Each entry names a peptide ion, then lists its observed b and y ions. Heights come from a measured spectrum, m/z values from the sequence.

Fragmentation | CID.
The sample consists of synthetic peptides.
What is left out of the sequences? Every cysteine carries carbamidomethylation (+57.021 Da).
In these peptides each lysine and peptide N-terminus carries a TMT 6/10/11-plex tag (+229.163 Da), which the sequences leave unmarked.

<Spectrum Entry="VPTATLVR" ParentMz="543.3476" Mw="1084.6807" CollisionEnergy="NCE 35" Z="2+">
<mz_values>175.119 329.239 330.706 527.339 559.356 598.376 660.404 699.424 757.457 812.508 911.576</mz_values>
<intensity_values>60 440 40 10 10 20 10 60 1000 110 120</intensity_values>
<annotation>"y_1" "b_1" "y_6++" "b_3" "y_5" "b_4" "y_6" "b_5" "y_7" "b_6" "b_7"</annotation>
</Spectrum>

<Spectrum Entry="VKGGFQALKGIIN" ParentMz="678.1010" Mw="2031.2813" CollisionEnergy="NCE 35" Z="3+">
<mz_values>329.239 400.773 474.308 538.337 573.855 616.882 630.397 645.393 773.508 809.026 837.537 852.532 886.592 894.079 947.608 950.621 957.629</mz_values>
<intensity_values>118 118 176 1000 647 176 647 118 176 235 176 118 118 412 59 118 118</intensity_values>
<annotation>"b_1" "b_4++" "b_5++" "b_6++" "b_7++" "y_9++" "b_8++" "y_10++" "y_5" "b_9++" "b_10++" "y_12++" "y_6" "b_11++" "b_5" "b_12++" "y_7"</annotation>
</Spectrum>

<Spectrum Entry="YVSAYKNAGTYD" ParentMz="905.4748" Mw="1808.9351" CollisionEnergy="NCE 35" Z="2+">
<mz_values>297.108 393.234 455.177 492.302 499.261 526.214 579.334 585.850 616.311 640.257 642.871 650.371 659.827 678.390 706.901 709.362 757.424 813.434 838.956 997.515 1160.578 1170.692 1231.616 1284.735 1318.648 1355.772 1417.716</mz_values>
<intensity_values>20 230 10 220 40 20 190 200 20 40 430 140 130 420 430 30 810 180 1000 150 180 90 120 60 290 30 140</intensity_values>
<annotation>"y_2" "b_1" "y_4" "b_2" "y_7++" "y_5" "b_3" "b_6++" "y_9++" "y_6" "b_7++" "b_4" "y_10++" "b_8++" "b_9++" "y_11++" "b_10++" "b_5" "b_11++" "y_7" "y_8" "b_6" "y_9" "b_7" "y_10" "b_8" "y_11"</annotation>
</Spectrum>

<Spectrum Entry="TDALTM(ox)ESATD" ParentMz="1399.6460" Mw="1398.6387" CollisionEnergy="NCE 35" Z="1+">
<mz_values>446.245 517.282 630.366 731.414 770.287 878.449 883.371 954.408 1007.492 1094.524 1165.561 1266.609</mz_values>
<intensity_values>761 391 783 717 65 272 22 33 870 609 891 1000</intensity_values>
<annotation>"b_2" "b_3" "b_4" "b_5" "y_7" "b_6" "y_8" "y_9" "b_7" "b_8" "b_9" "b_10"</annotation>
</Spectrum>

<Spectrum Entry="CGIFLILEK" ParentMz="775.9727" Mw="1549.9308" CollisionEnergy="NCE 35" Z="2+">
<mz_values>376.276 390.201 447.222 505.318 560.306 618.402 707.375 731.486 820.459 844.570 933.543 991.639 1046.627 1104.723 1161.745 1175.670</mz_values>
<intensity_values>770 290 270 530 830 930 550 780 810 520 1000 970 420 120 490 680</intensity_values>
<annotation>"y_1" "b_1" "b_2" "y_2" "b_3" "y_3" "b_4" "y_4" "b_5" "y_5" "b_6" "y_6" "b_7" "y_7" "y_8" "b_8"</annotation>
</Spectrum>

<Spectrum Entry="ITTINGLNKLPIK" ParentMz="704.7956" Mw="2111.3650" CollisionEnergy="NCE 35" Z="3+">
<mz_values>343.254 376.276 444.302 489.360 528.881 545.350 586.413 642.444 658.434 670.955 707.445 727.977 763.987 772.477 784.519 812.514 829.498 835.042 869.056 885.566 942.582 1056.755 1170.797 1526.967</mz_values>
<intensity_values>100 230 60 40 80 90 1000 60 90 140 210 150 630 60 70 30 50 70 130 430 290 50 10 30</intensity_values>
<annotation>"b_1" "y_1" "b_2" "y_2" "y_5++" "b_3" "y_3" "y_7++" "b_4" "y_8++" "b_9++" "y_9++" "b_10++" "b_5" "y_10++" "b_11++" "b_6" "y_11++" "b_12++" "y_12++" "b_7" "y_5" "y_6" "b_10"</annotation>
</Spectrum>